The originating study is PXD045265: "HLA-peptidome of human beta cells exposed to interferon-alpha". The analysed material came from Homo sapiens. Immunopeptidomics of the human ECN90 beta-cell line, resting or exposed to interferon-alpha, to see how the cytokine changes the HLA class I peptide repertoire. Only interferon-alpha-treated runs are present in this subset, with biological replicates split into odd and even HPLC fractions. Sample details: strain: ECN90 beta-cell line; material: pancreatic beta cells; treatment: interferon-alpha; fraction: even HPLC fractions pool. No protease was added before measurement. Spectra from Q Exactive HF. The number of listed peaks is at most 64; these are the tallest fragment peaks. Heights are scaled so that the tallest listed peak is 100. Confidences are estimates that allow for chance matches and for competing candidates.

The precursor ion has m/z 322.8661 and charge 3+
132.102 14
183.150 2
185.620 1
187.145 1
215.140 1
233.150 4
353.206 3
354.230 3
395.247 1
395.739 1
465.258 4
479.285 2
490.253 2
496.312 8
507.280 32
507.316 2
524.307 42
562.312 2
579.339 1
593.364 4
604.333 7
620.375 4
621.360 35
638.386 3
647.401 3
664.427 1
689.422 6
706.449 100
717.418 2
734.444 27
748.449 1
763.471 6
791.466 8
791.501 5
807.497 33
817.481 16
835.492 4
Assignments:
706.449	a(7)
524.307	b(5)
621.360	b(6)
807.497	a(8)
507.280	b(5)-NH3
734.444	b(7)
817.481	b(8)-H2O
132.102	y(1)
496.312	a(5)
604.333	b(6)-NH3
593.364	a(6)
835.492	b(8)
233.150	y(2)
353.206	b(3)-NH3
717.418	b(7)-NH3
215.140	y(2)-H2O
185.620	b(3)++
Best candidate: RRGPGPLTL
Conf.: almost certain
Modifications: none
Monoisotopic mass: 965.5770 Da
Precursor error: -0.6 ppm
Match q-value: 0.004
Protein match: FLYWCH-type zinc finger-containing protein 1 (FLYWCH1, Q4VC44)